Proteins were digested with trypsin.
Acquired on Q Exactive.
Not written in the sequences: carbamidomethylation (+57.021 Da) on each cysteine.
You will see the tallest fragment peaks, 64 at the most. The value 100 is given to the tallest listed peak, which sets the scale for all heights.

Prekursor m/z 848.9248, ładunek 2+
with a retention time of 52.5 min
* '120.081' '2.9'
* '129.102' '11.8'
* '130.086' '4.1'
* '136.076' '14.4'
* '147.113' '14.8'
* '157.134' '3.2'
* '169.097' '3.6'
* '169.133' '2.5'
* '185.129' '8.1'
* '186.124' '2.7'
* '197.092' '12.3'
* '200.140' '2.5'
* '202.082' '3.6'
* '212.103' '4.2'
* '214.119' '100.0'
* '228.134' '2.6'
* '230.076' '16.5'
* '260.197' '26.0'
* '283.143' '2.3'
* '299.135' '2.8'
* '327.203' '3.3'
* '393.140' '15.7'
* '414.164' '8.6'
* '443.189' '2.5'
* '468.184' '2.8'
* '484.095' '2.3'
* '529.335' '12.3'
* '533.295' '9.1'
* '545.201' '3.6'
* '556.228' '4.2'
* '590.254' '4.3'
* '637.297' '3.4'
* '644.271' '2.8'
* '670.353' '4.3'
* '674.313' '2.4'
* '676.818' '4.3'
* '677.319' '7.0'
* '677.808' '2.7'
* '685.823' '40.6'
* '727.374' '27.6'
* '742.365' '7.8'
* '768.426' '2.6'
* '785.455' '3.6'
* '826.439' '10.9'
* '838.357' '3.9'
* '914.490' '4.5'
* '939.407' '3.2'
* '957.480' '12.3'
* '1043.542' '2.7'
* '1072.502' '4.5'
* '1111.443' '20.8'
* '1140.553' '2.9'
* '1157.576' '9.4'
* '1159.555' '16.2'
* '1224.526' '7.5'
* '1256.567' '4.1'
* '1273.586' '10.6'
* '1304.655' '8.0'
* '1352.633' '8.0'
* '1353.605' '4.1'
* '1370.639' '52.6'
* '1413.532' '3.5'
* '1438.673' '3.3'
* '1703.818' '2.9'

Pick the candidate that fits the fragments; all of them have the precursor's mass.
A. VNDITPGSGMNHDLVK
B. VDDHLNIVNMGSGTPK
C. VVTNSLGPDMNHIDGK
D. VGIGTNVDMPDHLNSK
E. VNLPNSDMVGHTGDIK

E, that is, VNLPNSDMVGHTGDIK. Counting the matched b and y ions gives 3 for A, 4 for B, 2 for C, 4 for D and 15 for E.

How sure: 90%
Peak labels: b2 = 214.119; y13 = 1370.639; y13(2+) = 685.823; y7 = 727.374; y2 = 260.197; y1 = 147.113; y9 = 957.480; b2-NH3 = 197.092; y1-H2O = 129.102; y8 = 826.439; y12 = 1273.586; y5 = 533.295; PNSD internal = 414.164; y13-H2O = 1352.633; y14(2+) = 742.365; y13-H2O(2+)+i = 677.319; y10 = 1072.502; y13-H2O(2+) = 676.818; y6 = 670.353; PN internal = 212.103; y13-NH3 = 1353.605; y1-NH3 = 130.086; y12-NH3 = 1256.567; NS internal = 202.082; PNSDM internal = 545.201; y12(2+) = 637.297; b3 = 327.203; PNSDMV internal = 644.271; PNS internal = 299.135; a2 = 186.124; NL internal = 228.134; NL-CO internal = 200.140
Another precursor seems to contribute: NDYFNEEQQPTLAK, charge 2, m/z 848.89; its peaks: b2 = 230.076; b3 = 393.140; y5 = 529.335; y7 = 785.455; y8 = 914.490; y9 = 1043.542; y10 = 1157.576; y11 = 1304.655